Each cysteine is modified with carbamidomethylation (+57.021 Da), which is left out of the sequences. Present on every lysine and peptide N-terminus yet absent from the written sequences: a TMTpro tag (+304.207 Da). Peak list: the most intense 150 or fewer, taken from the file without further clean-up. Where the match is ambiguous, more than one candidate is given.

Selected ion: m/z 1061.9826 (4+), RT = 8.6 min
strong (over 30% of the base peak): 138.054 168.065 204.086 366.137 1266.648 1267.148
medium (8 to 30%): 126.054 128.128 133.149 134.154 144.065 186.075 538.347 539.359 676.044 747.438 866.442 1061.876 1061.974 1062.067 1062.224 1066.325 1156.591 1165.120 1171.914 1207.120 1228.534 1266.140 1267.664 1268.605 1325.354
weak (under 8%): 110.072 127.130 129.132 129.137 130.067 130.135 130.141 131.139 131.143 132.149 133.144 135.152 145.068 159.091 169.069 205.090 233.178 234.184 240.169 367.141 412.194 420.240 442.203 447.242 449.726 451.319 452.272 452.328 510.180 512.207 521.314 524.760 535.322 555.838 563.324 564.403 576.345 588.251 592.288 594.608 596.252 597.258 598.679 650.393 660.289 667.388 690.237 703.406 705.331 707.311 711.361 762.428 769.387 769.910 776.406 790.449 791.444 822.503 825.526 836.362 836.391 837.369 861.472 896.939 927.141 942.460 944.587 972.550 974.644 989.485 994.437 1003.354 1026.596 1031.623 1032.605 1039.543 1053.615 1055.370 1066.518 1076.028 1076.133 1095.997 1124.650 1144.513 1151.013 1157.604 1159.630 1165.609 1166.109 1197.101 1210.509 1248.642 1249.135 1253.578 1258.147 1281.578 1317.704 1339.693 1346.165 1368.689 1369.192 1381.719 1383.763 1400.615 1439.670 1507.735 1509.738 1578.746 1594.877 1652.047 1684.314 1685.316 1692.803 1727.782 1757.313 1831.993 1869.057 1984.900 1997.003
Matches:
1. DGDDEWTSVVVANVSK with an N-glycan of about 1915 Da, composition not settled, taking the precursor as the M+1 isotope peak	probable, 90%
Neutral mass: 4243.901 Da
What each peak is: 127.130 = reporter ion, 128.128 = reporter ion, 129.132 = reporter ion, 129.137 = reporter ion, 130.135 = reporter ion, 130.141 = reporter ion, 131.139 = reporter ion, 131.143 = reporter ion, 132.149 = reporter ion, 133.144 = reporter ion, 133.149 = reporter ion, 134.154 = reporter ion, 135.152 = reporter ion, 138.054 = HexNAc fragment, 144.065 = HexNAc fragment, 145.068 = HexNAc fragment isotope, 159.091 = imm W, 168.065 = HexNAc-2H2O, 169.069 = HexNAc-2H2O isotope, 186.075 = HexNAc-H2O, 204.086 = HexNAc, 205.090 = HexNAc isotope, 366.137 = HexHexNAc, 367.141 = HexHexNAc isotope, 420.240 = b1, 451.319 = y1, 512.207 = HexHexNAcFuc, 538.347 = y2, 592.288 = b3, 707.311 = b4, 747.438 = y11^2, 822.503 = y5, 836.362 = b5, 837.369 = b5 isotope, 1165.120 = Y0^2, 1210.509 = b8, 1266.648 = Y1^2, 1267.148 = Y1^2 isotope, 1339.693 = Y1+Fuc^2, 1507.735 = b11, 1578.746 = b12, 1692.803 = b13

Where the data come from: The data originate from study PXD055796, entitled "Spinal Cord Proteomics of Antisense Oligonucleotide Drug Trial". The sample was obtained from Homo sapiens. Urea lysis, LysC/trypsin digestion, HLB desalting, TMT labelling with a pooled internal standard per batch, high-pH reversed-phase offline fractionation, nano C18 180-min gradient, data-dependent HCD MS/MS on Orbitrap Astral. Sample conditions: run type: fraction series; material: spinal cord tissue; extract: high-pH reversed-phase peptide fraction; fraction: 60. Protease: trypsin. MS instrument: Orbitrap Astral | fragmentation: HCD.